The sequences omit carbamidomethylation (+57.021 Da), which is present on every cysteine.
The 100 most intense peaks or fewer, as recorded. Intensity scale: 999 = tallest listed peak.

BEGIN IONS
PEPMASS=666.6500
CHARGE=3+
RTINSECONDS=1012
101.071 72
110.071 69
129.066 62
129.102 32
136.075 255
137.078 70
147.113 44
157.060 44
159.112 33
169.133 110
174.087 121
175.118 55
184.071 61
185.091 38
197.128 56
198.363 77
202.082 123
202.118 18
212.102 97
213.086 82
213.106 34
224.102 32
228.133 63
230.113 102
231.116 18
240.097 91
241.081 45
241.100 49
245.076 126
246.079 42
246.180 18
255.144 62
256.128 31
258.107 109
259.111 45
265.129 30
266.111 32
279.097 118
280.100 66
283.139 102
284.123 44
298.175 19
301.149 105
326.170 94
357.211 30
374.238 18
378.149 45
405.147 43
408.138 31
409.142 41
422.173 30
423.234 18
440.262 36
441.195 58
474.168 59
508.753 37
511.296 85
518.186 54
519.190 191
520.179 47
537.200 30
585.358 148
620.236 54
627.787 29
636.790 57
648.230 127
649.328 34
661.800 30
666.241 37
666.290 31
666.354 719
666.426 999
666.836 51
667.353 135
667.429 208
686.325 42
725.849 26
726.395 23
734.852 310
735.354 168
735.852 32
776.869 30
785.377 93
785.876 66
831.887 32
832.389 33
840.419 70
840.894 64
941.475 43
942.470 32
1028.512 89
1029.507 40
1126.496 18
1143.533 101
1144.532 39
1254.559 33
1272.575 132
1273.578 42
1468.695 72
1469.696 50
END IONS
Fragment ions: y1 147.11 | y2 246.18 | y3 374.24 | y4 511.30 | y8 941.48 | y9 1028.51 | y10 1143.53 | y11^2+ 636.79 | y12^2+ 686.33 | y13 1468.70 | y13^2+ 734.85 | y14^2+ 785.38 | b2 202.08 | b3 301.15 | b12 1272.58 | y1-18 129.10 | y3-17 357.21 | y11-18^2+ 627.79 | y13-18^2+ 725.85 | y14-17^2+ 776.87 | y15-17^2+ 840.89 | b2-18 184.07 | b3-18 283.14 | b3-17 284.12 | b12-18 1254.56 | a2 174.09 | internal TPV 298.18 | internal PVE 326.17 | internal PVEN[Deamidated] 441.20 | immonium Q 101.07 | immonium H 110.07 | y13^2+ 13C 735.35 | y13^2+ 13C2 735.85 | y14^2+ 13C 785.88 | y9 13C 1029.51 | y10 13C 1144.53 | b12 13C 1273.58 | y13 13C 1469.70
Peptide: NSVQTPVEN[Deamidated]STNSQHQVK
Chance of being right: 0.90
Monoisotopic mass: 1996.9450 Da | Precursor mass error: -8.4 ppm | Matched intensity: 32% | Bonds covered: 14 of 17 | Neutral mass: 1996.928 Da | Residues whose order the peaks leave open: N1-S2, T11-N12, S13-Q14

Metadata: The biological source of the sample is Homo sapiens. Recorded for this sample: strain: HEK293; material: cells; extract: total proteome; method: SILAC labelling; fraction: 09. Digestion was done with trypsin. Frag. method: HCD.